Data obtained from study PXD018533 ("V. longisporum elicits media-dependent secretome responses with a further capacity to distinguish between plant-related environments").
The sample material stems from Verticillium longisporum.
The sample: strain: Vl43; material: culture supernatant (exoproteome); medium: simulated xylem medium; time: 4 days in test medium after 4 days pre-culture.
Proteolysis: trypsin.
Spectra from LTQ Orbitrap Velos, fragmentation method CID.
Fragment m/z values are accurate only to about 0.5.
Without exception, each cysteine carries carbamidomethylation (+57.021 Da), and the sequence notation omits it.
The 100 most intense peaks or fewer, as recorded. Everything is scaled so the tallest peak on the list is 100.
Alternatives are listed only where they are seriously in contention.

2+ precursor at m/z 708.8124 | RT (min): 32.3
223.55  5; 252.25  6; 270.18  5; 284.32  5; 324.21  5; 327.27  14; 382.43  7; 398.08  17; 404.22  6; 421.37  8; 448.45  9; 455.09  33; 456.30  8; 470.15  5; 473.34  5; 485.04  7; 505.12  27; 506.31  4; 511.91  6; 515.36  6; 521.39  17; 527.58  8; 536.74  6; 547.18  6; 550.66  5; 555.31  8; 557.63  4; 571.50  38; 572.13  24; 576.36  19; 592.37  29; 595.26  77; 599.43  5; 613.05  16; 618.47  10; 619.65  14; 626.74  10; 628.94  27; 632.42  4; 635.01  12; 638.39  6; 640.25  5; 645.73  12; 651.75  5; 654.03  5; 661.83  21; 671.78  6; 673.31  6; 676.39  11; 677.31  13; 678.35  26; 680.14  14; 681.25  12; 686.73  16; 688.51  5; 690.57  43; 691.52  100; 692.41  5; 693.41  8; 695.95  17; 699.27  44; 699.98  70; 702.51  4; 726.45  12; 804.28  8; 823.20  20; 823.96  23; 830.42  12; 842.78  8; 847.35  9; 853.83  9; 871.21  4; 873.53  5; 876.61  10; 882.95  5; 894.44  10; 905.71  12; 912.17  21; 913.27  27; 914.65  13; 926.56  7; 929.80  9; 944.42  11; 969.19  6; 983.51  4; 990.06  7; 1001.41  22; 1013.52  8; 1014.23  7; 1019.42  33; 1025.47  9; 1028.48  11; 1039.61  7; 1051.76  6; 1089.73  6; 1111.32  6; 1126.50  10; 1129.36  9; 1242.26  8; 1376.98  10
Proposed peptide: ATDAETHDAMQAR - 98%
Mods: none | Monoisotopic mass: 1415.6099 Da | Precursor mass error: +0.2 ppm | Share of listed intensity explained: 23% | Backbone bonds with an ion: 4 of 12 | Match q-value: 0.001 | Residues whose order the peaks leave open: A1-D3, A4-H7, M10-R13
What each peak is:
  270.18 b3-H2O
  470.15 b5-H2O
  505.12 y4
  506.31 y4 M+1
  576.36 y5
  691.52 y6
  692.41 y6 M+1
  699.98 p-H2O^2
  726.45 b7
  823.20 b8-H2O
  894.44 b9-H2O
  912.17 b9
  1025.47 b10-H2O
  1111.32 y10-H2O
  1129.36 y10